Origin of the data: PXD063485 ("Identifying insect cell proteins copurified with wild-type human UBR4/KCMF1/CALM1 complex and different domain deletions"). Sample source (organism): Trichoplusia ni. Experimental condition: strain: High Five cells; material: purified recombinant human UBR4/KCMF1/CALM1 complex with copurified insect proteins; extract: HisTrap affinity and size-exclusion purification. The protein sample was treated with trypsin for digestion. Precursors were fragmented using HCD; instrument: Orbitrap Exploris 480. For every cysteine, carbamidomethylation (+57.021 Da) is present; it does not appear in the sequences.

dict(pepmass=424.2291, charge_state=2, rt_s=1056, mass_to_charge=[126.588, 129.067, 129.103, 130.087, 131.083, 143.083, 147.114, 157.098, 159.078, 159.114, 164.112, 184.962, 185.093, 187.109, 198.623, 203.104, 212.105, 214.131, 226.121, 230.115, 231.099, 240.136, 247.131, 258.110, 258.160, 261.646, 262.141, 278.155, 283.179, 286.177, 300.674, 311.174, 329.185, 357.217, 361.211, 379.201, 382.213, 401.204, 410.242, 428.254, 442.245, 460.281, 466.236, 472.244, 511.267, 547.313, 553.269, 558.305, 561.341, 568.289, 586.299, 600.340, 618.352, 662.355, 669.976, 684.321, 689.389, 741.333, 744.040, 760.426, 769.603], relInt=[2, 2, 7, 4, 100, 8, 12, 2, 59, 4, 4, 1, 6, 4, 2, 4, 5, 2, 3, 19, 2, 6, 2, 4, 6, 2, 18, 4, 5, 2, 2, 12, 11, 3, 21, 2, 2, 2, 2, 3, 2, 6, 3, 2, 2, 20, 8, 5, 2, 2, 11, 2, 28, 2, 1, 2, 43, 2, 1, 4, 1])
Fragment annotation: 147.114 y1 +K, 262.141 y2 +D, 361.211 y3 +V, 460.281 y4 +V, 547.313 y5 +S, 618.352 y6 +A, 689.389 y7 +A, 760.426 y8 +A, 159.078 b2 +SA, 230.115 b3 +A, 129.103 y1-H2O, 130.087 y1-NH3, 600.340 y6-H2O, 300.674 y6-H2O++, 212.105 b3-H2O, 131.083 a2, 143.083 int. AA, 159.114 int. SV-CO, 187.109 int. SV, 286.177 int. SVV, 329.185 int. AASV, 357.217 int. ASVV, 401.204 int. SVVD
Top candidate: SAAASVVDK, probability 0.99
Matched intensity: 76%
Source protein: Perilipin-4-like isoform X1 (LOC113502218, A0A7E5WFK9)
Residues: 917-925
Species: Trichoplusia ni
Order taken from the database: none